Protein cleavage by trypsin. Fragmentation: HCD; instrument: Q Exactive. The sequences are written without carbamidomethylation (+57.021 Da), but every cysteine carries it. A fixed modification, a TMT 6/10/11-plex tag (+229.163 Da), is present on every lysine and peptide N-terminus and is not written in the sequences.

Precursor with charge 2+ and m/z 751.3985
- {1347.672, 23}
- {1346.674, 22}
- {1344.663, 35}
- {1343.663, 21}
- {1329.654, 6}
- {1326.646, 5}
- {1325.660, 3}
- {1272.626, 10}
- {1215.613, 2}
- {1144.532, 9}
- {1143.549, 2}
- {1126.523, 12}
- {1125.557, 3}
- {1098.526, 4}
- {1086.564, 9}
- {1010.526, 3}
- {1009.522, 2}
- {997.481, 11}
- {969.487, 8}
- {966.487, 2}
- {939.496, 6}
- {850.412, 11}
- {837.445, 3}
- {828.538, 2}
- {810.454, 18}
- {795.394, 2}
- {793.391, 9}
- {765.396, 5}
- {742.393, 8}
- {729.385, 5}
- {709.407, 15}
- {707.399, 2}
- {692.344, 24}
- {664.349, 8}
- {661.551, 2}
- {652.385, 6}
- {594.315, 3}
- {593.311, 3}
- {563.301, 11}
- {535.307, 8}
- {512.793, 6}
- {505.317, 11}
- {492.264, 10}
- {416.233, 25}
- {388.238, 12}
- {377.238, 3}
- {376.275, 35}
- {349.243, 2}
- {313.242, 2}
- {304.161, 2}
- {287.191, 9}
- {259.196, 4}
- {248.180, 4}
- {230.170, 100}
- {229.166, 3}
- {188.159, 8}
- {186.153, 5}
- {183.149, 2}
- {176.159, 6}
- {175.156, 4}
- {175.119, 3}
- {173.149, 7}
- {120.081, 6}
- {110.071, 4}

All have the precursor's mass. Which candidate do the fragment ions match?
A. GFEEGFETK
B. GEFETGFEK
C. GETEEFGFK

B. How many b and y ions does each candidate match? 8 for A, 16 for B and 6 for C.

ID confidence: near certain
Ions assigned:
mz,ion
120.08,immonium F
230.17,cleaved tag
259.20,a1
287.19,b1
376.28,y1
388.24,a2
416.23,b2
505.32,y2
535.31,a3
563.30,b3
652.39,y3
664.35,a4
692.34,b4
709.41,y4
742.39,precursor-H2O 2+
765.40,a5
793.39,b5
810.45,y5
850.41,b6
939.50,y6
969.49,a7
997.48,b7
1086.56,y7
1098.53,a8
1126.52,b8
1215.61,y8